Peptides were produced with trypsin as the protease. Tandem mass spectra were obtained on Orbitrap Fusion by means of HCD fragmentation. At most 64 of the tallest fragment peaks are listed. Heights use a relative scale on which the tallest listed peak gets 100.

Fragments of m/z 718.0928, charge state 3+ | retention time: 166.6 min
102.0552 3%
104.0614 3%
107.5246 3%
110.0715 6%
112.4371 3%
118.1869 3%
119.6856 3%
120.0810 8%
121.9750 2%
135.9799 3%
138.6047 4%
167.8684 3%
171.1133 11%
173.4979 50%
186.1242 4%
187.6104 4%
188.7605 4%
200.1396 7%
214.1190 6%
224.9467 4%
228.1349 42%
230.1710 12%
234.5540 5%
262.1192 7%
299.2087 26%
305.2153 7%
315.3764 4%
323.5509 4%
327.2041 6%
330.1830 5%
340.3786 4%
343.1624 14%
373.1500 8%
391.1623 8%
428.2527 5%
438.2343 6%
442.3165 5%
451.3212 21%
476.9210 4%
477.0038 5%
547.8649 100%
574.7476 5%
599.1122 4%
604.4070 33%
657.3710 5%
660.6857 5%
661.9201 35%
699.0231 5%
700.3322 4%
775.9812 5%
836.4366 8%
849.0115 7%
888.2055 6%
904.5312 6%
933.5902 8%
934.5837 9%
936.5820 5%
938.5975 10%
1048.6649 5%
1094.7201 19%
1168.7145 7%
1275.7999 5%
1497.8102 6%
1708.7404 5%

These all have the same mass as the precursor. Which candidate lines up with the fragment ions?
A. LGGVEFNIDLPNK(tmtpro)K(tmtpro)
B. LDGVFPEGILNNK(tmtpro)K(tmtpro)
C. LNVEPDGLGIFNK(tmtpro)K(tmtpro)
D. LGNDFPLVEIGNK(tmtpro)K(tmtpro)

Answer: A
The b and y ion matches total 10 for A, 2 for B, 5 for C and 3 for D.

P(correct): 0.99
Fragment ions: y1 = 451.3212, y2(2+) = 442.3165, y4 = 1094.7201, y4(2+) = 547.8649, y5(2+) = 604.4070, y6(2+) = 661.9201, y9(2+) = 849.0115, b2 = 171.1133, b3 = 228.1349, b4 = 327.2041, y10-H2O(2+) = 904.5312, b5-H2O = 438.2343, b7-NH3 = 700.3322, a3 = 200.1396, a4 = 299.2087, internal-GGV = 214.1190, internal-FN = 262.1192, internal-NID = 343.1624, internal-EFN-H2O = 373.1500, internal-EFN = 391.1623, immonium E = 102.0552, immonium F = 120.0810, whole tag = 305.2153